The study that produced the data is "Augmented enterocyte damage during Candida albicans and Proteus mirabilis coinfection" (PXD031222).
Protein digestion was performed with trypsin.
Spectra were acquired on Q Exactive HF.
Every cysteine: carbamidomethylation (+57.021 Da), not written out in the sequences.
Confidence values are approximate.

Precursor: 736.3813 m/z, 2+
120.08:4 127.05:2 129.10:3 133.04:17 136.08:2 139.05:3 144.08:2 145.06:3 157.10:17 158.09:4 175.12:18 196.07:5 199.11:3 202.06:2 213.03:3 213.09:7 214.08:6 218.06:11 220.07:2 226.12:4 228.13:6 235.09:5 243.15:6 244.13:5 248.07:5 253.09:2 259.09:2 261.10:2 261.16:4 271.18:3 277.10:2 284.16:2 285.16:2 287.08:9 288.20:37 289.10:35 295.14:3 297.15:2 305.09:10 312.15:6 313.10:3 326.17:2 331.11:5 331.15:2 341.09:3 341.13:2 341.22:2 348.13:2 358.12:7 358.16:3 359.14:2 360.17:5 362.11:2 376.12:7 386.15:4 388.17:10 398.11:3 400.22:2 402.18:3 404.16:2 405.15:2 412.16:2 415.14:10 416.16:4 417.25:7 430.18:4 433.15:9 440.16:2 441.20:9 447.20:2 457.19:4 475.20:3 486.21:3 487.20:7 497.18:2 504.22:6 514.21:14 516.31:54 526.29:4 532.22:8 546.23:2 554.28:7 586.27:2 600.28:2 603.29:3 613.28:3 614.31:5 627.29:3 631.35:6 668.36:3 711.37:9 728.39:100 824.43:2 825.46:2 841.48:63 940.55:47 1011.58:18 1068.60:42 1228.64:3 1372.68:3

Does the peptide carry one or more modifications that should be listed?
None.

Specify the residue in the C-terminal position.
Arginine (R)

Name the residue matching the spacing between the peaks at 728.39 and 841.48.
Gap 113.09: leucine or isoleucine (L/I), residue mass 113.08.

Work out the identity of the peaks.
| m/z | ion |
|---|---|
| 175.12 | y1 +R |
| 288.20 | y2 +L |
| 417.25 | y3 +E |
| 516.31 | y4 +V |
| 728.39 | y6 +PD |
| 841.48 | y7 +L |
| 940.55 | y8 +V |
| 1011.58 | y9 +A |
| 1068.60 | y10 +G |
| 1228.64 | y11 +C |
| 1372.68 | y13 +GS |
| 157.10 | b2 +VG |
| 244.13 | b3 +S |
| 404.16 | b4 +C |
| 532.22 | b6 +GA |
| 158.09 | y1-NH3 |
| 271.18 | y2-NH3 |
| 400.22 | y3-NH3 |
| 614.31 | y5-NH3 |
| 711.37 | y6-NH3 |
| 526.29 | y10-NH3++ |
| 226.12 | b3-H2O |
| 386.15 | b4-H2O |
| 514.21 | b6-H2O |
| 613.28 | b7-H2O |
| 129.10 | a2 |
| 504.22 | a6 |
| 127.05 | int(GS-H2O) |
| 145.06 | int(GS) |
| 213.09 | int(PD) |
| 218.06 | int(CG) |
| 220.07 | int(SC-CO) |
| 228.13 | int(GAV) |
| 248.07 | int(SC) |
| 287.08 | int(GSC-H2O) |
| 289.10 | int(CGA) |
| 305.09 | int(GSC) |
| 312.15 | int(PDV) |
| 326.17 | int(LPD) |
| 341.22 | int(GAVL) |
| 362.11 | int(GSCG) |
| 441.20 | int(PDVE) |
| 554.28 | int(PDVEL) |
| 133.04 | C(cam) immonium |

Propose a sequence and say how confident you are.
VGSCGAVLPDVELR, 99%

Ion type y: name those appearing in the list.
y1, y2, y3, y4, y6, y7, y8, y9, y10, y11 and y13.

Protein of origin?
Purine nucleoside phosphorylase DeoD-type (deoD, B4EWA1, Proteus mirabilis), residues 89 to 102.

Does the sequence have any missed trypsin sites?
Zero.